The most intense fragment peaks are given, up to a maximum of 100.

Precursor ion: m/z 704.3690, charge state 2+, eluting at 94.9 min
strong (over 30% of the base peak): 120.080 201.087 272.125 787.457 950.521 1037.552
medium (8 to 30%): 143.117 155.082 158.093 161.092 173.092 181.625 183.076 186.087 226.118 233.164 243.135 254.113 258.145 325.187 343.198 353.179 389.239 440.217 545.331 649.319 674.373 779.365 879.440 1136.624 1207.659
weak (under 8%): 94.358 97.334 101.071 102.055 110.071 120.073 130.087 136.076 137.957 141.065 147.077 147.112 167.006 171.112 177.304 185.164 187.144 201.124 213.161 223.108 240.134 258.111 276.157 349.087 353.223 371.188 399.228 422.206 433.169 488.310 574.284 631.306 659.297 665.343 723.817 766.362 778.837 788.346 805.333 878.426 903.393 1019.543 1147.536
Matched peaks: 147.112 (y1), 276.157 (y2), 389.239 (y3), 488.310 (y4), 545.331 (y5), 674.373 (y6), 787.457 (y7), 950.521 (y8), 1037.552 (y9), 1136.624 (y10), 1207.659 (y11), 201.087 (b2), 272.125 (b3), 371.188 (b4), 130.087 (y1-NH3), 258.145 (y2-H2O), 1019.543 (y9-H2O), 183.076 (b2-H2O), 254.113 (b3-H2O), 353.179 (b4-H2O), 440.217 (b5-H2O), 102.055 (a1), 173.092 (a2), 343.198 (a4), 143.117 (int. AV-CO), 171.112 (int. AV), 185.164 (int. VI-CO), 213.161 (int. VI), 243.135 (int. LE), 136.076 (Imm-Y)
Hits:
- EAAVSYLEGVIEK [secure]
Chemical formula: C63H102N14O22 | Calculated mass: 1406.7293 Da | Precursor mass error: -4.2 ppm | Intensity explained: 60% | Bond coverage: 11 of 12 | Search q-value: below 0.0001 | Observed mass: 1406.723 Da

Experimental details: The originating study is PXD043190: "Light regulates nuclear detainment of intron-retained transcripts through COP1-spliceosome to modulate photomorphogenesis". This sample is of Arabidopsis thaliana origin. Sample conditions: genotype: DCS1 overexpression (YFP tag); treatment: immunoprecipitation bait DCS1 (YFP tag). Enzyme: trypsin. Instrument: Orbitrap Fusion; fragmentation: HCD.